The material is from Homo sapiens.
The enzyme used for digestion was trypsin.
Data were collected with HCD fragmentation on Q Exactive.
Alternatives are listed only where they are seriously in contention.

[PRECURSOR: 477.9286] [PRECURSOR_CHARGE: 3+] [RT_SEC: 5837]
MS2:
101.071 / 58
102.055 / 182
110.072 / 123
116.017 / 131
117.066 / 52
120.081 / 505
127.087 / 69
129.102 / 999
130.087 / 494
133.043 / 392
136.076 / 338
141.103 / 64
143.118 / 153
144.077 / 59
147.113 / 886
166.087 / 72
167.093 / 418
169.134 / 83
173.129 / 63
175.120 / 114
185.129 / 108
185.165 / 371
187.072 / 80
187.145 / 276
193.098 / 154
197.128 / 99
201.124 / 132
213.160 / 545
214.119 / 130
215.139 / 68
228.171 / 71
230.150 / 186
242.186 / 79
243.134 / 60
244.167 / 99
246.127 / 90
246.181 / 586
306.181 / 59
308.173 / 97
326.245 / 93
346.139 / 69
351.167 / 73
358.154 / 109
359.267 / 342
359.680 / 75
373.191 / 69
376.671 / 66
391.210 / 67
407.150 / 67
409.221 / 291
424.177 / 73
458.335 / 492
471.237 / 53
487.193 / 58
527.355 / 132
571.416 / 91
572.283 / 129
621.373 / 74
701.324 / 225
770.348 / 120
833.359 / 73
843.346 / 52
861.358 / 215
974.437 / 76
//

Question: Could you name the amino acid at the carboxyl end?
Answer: The residue is lysine (K).

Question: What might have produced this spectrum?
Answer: TLH[+57.0215]YEC[+57.0215]IVLVK
Probability correct: 0.85
Other contenders: other (prob. 0.15)

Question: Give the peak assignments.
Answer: 147.11 y1 +K, 246.18 y2 +V, 359.27 y3 +L, 458.34 y4 +V, 571.42 y5 +I, 215.14 b2 +TL, 409.22 b3 +H[+57.0215], 572.28 b4 +Y, 701.32 b5 +E, 351.17 b5^2, 861.36 b6 +C[+57.0215], 974.44 b7 +I, 129.10 y1-18, 130.09 y1-17, 228.17 y2-18, 197.13 b2-18, 391.21 b3-18, 843.35 b6-18, 187.15 a2, 833.36 a6, 185.17 IV-28 internal, 213.16 IV internal, 308.17 LH[+57.0215] internal, 326.25 IVL internal, 358.15 H[+57.0215]Y internal, 373.19 C[+57.0215]IV internal, 471.24 LH[+57.0215]Y internal, 487.19 H[+57.0215]YE internal, 102.06 E immonium, 110.07 H immonium, 133.04 C(cam) immonium, 136.08 Y immonium

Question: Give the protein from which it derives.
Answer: ADP-sugar pyrophosphatase (NUDT5, Q9UKK9), residues 71 to 81.

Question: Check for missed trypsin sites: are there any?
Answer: None were missed.